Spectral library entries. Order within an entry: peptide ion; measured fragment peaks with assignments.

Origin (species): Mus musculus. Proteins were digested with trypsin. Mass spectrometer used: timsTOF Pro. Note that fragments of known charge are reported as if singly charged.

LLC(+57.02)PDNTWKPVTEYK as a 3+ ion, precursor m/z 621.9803
> 298.173 | 2 "int PVT"
> 310.174 | 8 "y2"
> 373.117 | 3 "int C(+57.02)PD"
> 421.204 | 4 "y3-H2O"
> 427.190 | 2
> 427.212 | 3
> 428.177 | 3 "int PDNT"
> 431.248 | 2
> 439.220 | 2 "y3"
> 466.677 | 2
> 486.156 | 3
> 494.584 | 2
> 540.263 | 6 "y4"
> 540.920 | 4
> 552.274 | 4
> 558.275 | 3
> 578.618 | 3
> 586.260 | 6
> 588.207 | 6
> 593.636 | 3
> 596.248 | 3
> 614.249 | 2
> 633.341 | 3 "y10++"
> 639.334 | 3 "y5"
> 652.829 | 2
> 653.318 | 2
> 683.856 | 2
> 688.833 | 3
> 718.373 | 5 "y6-H2O"
> 721.868 | 3
> 727.316 | 4
> 736.387 | 62 "y6"
> 742.351 | 6 "int PDNTWK"
> 746.290 | 2
> 746.347 | 2
> 774.287 | 2
> 776.296 | 2
> 797.383 | 3
> 806.897 | 2
> 821.379 | 4
> 841.392 | 2
> 864.482 | 16 "y7"
> 921.454 | 2
> 928.465 | 2
> 1032.557 | 2 "y8-H2O"
> 1037.447 | 2
> 1050.575 | 4 "y8"
> 1051.562 | 3
> 1149.511 | 3
> 1151.605 | 3 "y9"
> 1169.542 | 5
> 1266.656 | 4
> 1380.680 | 11 "y11"
> 1440.678 | 5
> 1461.722 | 10
> 1477.730 | 100 "y12"
> 1620.757 | 25 "y13-NH3"
> 1637.761 | 87 "y13"
> 1732.785 | 5
> 1750.851 | 13 "y14"
> 1818.892 | 2
> 1821.831 | 4
> 1844.932 | 3
> 2175.981 | 3
Posterior probability: 99%

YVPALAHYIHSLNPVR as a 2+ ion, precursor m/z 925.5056
> 228.106 | 3
> 257.161 | 4 "y2-NH3"
> 263.131 | 3
> 265.115 | 3
> 282.178 | 8 "int PAL"
> 353.213 | 3
> 353.240 | 1
> 354.214 | 4 "y3-NH3"
> 366.221 | 3
> 371.240 | 1 "y3"
> 377.136 | 3
> 384.200 | 5
> 447.224 | 3
> 462.285 | 2
> 468.255 | 3 "y4-NH3"
> 472.234 | 3
> 485.238 | 3
> 488.282 | 4
> 490.271 | 8
> 503.266 | 2
> 516.270 | 2
> 544.312 | 2 "b5"
> 545.309 | 2
> 547.285 | 3
> 556.293 | 2
> 573.660 | 2
> 591.270 | 2
> 609.323 | 4 "y10-H2O++"
> 615.352 | 4 "b6"
> 618.329 | 4 "y10++"
> 620.334 | 4
> 636.360 | 3
> 685.398 | 8 "y6"
> 710.891 | 7
> 724.409 | 7
> 738.421 | 6
> 746.404 | 5
> 753.397 | 3
> 754.805 | 4
> 769.429 | 4
> 785.388 | 2
> 785.436 | 6 "y14-H2O++"
> 822.449 | 25 "y7"
> 832.913 | 3
> 886.463 | 2
> 901.354 | 2
> 916.509 | 4 "precursor-H2O++"
> 935.535 | 8 "y8"
> 937.555 | 2
> 938.413 | 1
> 990.507 | 2
> 1000.558 | 2 "a9"
> 1002.487 | 2
> 1028.570 | 3 "b9"
> 1098.607 | 14 "y9"
> 1217.641 | 2 "y10-H2O"
> 1220.659 | 2
> 1235.646 | 3 "y10"
> 1235.735 | 2
> 1306.695 | 4 "y11"
> 1307.689 | 6 "y11 isotope"
> 1577.839 | 2
> 1587.874 | 100 "y14"
> 1850.005 | 73 "precursor"
Posterior probability: 99%